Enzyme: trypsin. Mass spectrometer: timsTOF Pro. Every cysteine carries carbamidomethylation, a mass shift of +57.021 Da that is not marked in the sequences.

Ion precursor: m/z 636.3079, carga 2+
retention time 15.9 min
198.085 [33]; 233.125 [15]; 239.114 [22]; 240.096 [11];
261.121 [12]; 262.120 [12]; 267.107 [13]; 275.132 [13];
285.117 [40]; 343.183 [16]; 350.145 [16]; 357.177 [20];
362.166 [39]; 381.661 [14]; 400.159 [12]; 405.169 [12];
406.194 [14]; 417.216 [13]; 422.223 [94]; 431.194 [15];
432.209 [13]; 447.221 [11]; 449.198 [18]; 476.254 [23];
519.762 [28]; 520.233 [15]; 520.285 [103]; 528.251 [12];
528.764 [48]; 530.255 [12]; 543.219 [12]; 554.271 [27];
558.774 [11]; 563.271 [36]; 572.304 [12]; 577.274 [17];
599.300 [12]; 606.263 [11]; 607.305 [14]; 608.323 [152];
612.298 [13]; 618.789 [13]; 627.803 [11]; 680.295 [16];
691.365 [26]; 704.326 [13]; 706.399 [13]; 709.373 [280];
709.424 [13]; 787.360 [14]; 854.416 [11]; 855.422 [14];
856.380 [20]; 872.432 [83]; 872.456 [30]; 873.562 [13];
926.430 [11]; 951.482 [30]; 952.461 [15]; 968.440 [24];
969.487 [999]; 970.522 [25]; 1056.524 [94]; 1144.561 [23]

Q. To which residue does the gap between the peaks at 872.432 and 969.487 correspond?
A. gap=97.055; residue=proline (P); residue mass=97.053

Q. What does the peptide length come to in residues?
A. Residues: 13.

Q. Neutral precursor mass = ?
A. 1270.601 Da, where the mass equals 2 times (m/z − 1.00728).

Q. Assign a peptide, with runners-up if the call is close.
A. {"GASSPYTSVSSTK": 0.99}

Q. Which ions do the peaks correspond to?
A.
mz,ion
422.223,y4
608.323,y6
709.373,y7
872.432,y8
969.487,y9
1056.524,y10
528.764,y10++
691.365,y7-H2O
854.416,y8-H2O
951.482,y9-H2O
952.461,y9-NH3
519.762,y10-H2O++
563.271,y11-H2O++
198.085,b3-H2O
285.117,b4-H2O
627.803,parent-NH3++
261.121,int PY

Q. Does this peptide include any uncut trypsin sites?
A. No, none.

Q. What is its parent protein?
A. Uncharacterized protein PB18E9.04c-like (LOC109080227, A0A9Q9V8P2, Cyprinus carpio), residues 241 to 253.

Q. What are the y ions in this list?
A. y4, y6, y7, y8, y9 and y10.